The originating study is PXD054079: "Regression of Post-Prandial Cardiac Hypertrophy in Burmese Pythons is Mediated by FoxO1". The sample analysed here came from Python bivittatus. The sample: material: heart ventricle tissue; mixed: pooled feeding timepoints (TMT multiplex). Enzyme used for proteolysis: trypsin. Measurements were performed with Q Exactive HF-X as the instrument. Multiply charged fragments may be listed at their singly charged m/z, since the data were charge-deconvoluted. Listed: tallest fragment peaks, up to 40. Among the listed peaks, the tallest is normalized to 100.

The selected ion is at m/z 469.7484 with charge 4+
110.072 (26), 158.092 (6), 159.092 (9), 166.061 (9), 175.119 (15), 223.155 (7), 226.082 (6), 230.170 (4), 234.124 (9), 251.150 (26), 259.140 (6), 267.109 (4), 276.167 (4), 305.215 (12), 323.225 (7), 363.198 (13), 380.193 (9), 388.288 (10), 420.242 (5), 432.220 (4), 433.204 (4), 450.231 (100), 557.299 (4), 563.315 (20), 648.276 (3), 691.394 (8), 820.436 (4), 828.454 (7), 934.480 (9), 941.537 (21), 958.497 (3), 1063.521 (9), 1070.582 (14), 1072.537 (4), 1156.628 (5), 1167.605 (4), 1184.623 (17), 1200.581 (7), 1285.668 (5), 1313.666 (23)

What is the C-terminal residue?
It is arginine (R).

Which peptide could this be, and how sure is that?
* LHEEK(+304.21)ENEISSTR, confident

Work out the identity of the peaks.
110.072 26 imm H
158.092 6 y1-NH3
159.092 9 n/a
166.061 9 n/a
175.119 15 y1
223.155 7 a2
226.082 6 n/a
230.170 4 n/a
234.124 9 n/a
251.150 26 b2
259.140 6 y2-NH3
267.109 4 int(HE)
276.167 4 y2
305.215 12 intact tag
323.225 7 n/a
363.198 13 y3
380.193 9 b3
388.288 10 n/a
420.242 5 n/a
432.220 4 y4-H2O
433.204 4 y4-NH3
450.231 100 y4
557.299 4 n/a
563.315 20 y5
648.276 3 n/a
691.394 8 int(EEK(+304.21))
820.436 4 int(EEK(+304.21)E)
828.454 7 int(HEEK(+304.21))
934.480 9 n/a
941.537 21 b5
958.497 3 n/a
1063.521 9 n/a
1070.582 14 b6
1072.537 4 n/a
1156.628 5 a7
1167.605 4 b7-NH3
1184.623 17 b7
1200.581 7 n/a
1285.668 5 a8
1313.666 23 b8

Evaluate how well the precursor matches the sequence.
The theoretical m/z is 469.7487, which gives an error of -0.7 ppm.

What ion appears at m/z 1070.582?
m/z 1070.582 is identified as b6, representing the first 6 residues (LHEEKE), charge 1+.

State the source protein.
Sarcolemmal membrane-associated protein (SLMAP, A0A9F2QB94), residues 580 to 592.

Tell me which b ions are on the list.
b2, b3, b5, b6, b7 and b8.